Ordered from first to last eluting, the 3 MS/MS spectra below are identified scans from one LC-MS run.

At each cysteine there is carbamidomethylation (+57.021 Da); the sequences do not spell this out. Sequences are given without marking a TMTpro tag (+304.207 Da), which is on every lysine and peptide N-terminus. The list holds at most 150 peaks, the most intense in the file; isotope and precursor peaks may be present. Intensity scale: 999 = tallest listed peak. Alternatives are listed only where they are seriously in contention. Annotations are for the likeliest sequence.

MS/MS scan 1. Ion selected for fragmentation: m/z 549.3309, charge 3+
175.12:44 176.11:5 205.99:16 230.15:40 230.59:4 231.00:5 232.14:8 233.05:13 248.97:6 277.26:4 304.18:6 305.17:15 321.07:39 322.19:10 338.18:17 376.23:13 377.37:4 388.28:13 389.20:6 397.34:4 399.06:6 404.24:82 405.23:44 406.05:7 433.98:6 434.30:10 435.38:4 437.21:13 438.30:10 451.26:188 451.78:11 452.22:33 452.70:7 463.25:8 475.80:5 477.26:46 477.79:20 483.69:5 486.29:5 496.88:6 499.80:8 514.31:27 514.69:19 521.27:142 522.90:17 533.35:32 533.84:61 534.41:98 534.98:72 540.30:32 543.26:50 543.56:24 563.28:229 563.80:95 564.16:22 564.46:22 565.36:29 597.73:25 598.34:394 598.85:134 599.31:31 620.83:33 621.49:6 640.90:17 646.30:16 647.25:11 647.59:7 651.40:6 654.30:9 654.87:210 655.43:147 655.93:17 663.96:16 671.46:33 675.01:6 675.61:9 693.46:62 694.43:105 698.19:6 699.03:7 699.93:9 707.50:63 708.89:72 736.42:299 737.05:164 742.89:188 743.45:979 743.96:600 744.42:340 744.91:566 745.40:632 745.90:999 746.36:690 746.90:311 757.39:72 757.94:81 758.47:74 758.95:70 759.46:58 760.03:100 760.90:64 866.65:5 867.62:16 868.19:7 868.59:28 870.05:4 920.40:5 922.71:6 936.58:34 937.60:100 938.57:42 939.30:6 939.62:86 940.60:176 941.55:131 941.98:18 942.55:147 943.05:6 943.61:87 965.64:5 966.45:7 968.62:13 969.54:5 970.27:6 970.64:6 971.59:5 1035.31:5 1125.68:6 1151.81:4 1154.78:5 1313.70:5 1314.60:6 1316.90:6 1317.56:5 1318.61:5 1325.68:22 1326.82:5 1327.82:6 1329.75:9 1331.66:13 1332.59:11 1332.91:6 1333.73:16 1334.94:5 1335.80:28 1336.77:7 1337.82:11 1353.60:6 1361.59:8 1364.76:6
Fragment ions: y1 at 175.12; y3 at 451.26; y5 at 693.46; y6 2+ at 563.80; y7 2+ at 620.83; b2 at 521.27; b3 2+ at 477.26; b4 2+ at 533.84; b5 2+ at 598.34; b6 2+ at 654.87; b7 2+ at 736.42; y2-NH3 at 321.07; b3-NH3 at 936.58; parent-H2O 3+ at 543.56
Rank 1: TDKIEIYR
Confidence in the match: strong, 90%

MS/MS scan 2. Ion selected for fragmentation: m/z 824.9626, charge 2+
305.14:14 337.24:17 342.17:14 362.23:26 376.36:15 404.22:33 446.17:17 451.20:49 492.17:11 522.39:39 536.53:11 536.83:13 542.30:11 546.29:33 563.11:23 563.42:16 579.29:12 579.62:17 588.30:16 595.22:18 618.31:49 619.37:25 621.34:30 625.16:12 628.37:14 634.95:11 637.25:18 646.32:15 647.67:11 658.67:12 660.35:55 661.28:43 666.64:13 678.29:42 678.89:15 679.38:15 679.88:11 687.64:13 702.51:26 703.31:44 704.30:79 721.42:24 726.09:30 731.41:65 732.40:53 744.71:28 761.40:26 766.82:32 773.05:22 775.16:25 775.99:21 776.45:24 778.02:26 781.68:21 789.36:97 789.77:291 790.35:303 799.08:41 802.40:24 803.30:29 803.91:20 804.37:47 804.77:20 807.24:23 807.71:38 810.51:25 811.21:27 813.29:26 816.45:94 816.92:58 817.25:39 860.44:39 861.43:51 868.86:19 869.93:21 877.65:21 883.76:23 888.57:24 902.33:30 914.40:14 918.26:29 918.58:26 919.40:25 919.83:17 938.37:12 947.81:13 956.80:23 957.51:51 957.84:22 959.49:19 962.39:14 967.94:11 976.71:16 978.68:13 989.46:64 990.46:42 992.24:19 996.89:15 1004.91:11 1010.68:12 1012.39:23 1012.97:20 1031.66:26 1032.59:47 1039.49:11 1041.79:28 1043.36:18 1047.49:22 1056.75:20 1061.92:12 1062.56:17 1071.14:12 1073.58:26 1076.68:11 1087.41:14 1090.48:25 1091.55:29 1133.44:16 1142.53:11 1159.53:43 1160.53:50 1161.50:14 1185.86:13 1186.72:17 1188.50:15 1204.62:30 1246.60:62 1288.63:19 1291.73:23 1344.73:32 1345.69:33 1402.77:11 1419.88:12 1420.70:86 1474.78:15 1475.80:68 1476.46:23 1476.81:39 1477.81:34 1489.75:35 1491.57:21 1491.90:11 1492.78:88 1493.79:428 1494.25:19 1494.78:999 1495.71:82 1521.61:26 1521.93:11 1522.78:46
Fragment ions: y6 at 660.35; y7 at 789.36; y10 at 1159.53; b1 at 362.23; b3 at 618.31; b4 at 731.41; b5 at 860.44; b6 at 989.46; b7 at 1090.48; b7-NH3 at 1073.58; b10-NH3 at 1344.73; a4 at 703.31; b3 M+1 at 619.37; b6 M+1 at 990.46; b10-NH3 M+1 at 1345.69
Rank 1: GQQIEETLSALR
Confidence in the match: strong, 90%

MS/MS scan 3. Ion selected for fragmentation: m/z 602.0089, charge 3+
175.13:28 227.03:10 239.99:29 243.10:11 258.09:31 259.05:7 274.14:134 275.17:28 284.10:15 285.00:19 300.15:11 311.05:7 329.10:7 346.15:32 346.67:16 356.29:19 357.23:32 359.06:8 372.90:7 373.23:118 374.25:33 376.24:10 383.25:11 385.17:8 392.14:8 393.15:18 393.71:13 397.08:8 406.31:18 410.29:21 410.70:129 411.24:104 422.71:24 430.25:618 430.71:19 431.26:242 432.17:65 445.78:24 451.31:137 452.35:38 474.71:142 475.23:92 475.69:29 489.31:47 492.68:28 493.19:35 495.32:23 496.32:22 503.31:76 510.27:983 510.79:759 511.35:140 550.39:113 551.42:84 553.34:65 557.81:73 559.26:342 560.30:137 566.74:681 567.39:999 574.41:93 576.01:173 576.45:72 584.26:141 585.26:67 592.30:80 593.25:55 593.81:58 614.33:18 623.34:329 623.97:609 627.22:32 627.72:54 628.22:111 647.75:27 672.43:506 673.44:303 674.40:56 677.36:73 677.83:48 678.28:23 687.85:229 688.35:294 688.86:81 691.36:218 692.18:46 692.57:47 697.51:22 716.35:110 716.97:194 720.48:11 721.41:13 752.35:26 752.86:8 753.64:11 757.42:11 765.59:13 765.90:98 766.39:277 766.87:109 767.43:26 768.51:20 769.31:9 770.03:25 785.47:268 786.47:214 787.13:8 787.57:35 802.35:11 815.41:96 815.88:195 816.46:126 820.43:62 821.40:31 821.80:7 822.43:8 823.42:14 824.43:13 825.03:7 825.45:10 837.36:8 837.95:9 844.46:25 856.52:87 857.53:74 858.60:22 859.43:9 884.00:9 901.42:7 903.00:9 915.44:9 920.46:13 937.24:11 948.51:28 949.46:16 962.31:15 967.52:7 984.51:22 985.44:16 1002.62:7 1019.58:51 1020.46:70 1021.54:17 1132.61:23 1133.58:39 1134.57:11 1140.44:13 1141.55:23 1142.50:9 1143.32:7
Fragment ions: y1 at 175.13; y2 at 274.14; y3 at 373.23; y4 at 430.25; y5 at 559.26; y6 at 672.43; y7 at 785.47; y8 at 856.52; y9 at 984.51; b3 at 592.30; b4 at 691.36; b5 at 820.43; b5 2+ at 410.70; b6 at 948.51; b6 2+ at 474.71; b7 at 1019.58; b7 2+ at 510.27; b8 at 1132.61; b8 2+ at 566.74; b9 2+ at 623.34; b10 2+ at 688.35; b11 2+ at 716.35; b12 2+ at 766.39; b13 2+ at 815.88; b2-H2O at 503.31; y3 M+1 at 374.25; y5 M+1 at 560.30; b4 M+1 at 692.18; b5 M+1 at 821.40; b6 M+1 at 949.46; y9 M+1 at 985.44
Rank 1: SEAVEQAIIEGVVR
Confidence in the match: very strong, 99%

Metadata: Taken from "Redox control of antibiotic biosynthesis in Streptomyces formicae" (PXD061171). The sample was obtained from Streptomyces formicae. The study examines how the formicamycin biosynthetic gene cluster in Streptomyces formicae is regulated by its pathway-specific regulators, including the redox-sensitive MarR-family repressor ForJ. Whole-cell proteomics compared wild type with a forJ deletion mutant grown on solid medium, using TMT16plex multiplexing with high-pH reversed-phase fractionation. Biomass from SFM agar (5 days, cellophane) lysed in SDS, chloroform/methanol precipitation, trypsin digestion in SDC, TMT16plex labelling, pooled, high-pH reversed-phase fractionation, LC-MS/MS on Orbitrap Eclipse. The digesting enzyme was trypsin. Spectra were acquired by CID fragmentation; the instrument was Orbitrap Eclipse. Fragment masses are of low resolution, good to about 0.5 m/z.